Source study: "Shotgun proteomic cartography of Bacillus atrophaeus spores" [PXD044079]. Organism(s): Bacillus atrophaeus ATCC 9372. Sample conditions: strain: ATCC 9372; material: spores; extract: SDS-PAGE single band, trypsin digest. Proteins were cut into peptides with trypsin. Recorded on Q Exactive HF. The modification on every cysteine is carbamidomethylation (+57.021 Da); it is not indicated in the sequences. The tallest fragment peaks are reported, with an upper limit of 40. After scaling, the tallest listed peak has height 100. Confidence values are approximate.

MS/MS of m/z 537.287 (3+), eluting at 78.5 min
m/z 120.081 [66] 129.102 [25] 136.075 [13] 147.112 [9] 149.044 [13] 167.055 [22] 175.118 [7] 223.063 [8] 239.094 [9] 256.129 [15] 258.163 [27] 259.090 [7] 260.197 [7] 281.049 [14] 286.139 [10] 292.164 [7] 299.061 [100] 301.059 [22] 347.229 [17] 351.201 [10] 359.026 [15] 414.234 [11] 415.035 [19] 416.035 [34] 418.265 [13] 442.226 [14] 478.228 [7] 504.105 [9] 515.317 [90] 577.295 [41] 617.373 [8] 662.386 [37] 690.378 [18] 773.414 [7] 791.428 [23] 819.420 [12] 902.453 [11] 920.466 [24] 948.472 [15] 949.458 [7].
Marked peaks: immonium F 120.081, y(1)-H2O 129.102, immonium Y 136.075, y(1) 147.112, internal PAS 256.129, y(5)++ 258.163, internal EE 259.090, y(2) 260.197, internal GEV 286.139, b(2) 292.164, y(3) 347.229, internal KGEV 414.234, y(4) 418.265, b(4) 478.228, y(5) 515.317, b(5) 577.295, y(6) 662.386, b(6) 690.378, y(7)-H2O 773.414, y(7) 791.428, b(7) 819.420, y(8)-H2O 902.453, y(8) 920.466, b(8) 948.472
Potential peptides: {"YKGEVIEEFPASLK": "99%"}
Calculated mass: 1608.8399 Da | Backbone bonds with an ion: 11 of 13 | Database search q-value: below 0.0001 | Measured neutral mass: 1608.839 Da